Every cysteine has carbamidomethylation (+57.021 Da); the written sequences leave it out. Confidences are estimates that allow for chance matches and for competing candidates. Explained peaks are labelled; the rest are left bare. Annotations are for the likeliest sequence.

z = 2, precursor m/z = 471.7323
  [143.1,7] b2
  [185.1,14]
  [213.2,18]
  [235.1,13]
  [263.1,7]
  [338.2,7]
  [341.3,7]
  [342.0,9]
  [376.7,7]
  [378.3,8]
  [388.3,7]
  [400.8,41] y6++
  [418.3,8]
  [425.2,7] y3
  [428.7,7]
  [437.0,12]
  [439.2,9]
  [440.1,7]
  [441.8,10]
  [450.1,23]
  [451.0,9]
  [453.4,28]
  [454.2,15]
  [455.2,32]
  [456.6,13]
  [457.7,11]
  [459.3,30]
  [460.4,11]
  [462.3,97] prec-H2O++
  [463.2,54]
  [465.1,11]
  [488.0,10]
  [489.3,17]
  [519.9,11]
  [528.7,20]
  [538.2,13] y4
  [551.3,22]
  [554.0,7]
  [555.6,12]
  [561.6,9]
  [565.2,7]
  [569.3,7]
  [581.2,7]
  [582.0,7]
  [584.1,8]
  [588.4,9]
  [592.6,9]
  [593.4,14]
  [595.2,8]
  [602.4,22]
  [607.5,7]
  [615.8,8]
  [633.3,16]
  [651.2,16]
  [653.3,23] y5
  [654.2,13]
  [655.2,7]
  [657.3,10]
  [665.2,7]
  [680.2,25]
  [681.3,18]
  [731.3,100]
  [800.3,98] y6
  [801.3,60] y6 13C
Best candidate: AAFDLYDK
Estimated probability: 0.99
Alternatives: none found
PTMs: none; Error: +0.6 ppm; Bond coverage: 4 of 7; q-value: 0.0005; From protein: EF-hand domain-containing protein (KP509_06G016200, A0A8T2UQA4); Precursor neutral mass: 941.450 Da

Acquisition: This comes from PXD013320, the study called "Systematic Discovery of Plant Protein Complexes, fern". Derived from Ceratopteris richardii. Recorded for this sample: run type: fraction series; material: frond extract; extract: native extract, size exclusion chromatography. Enzymatic digestion was performed using trypsin. Measured on Orbitrap Fusion. The fragment scans are low resolution (about ±0.5 m/z).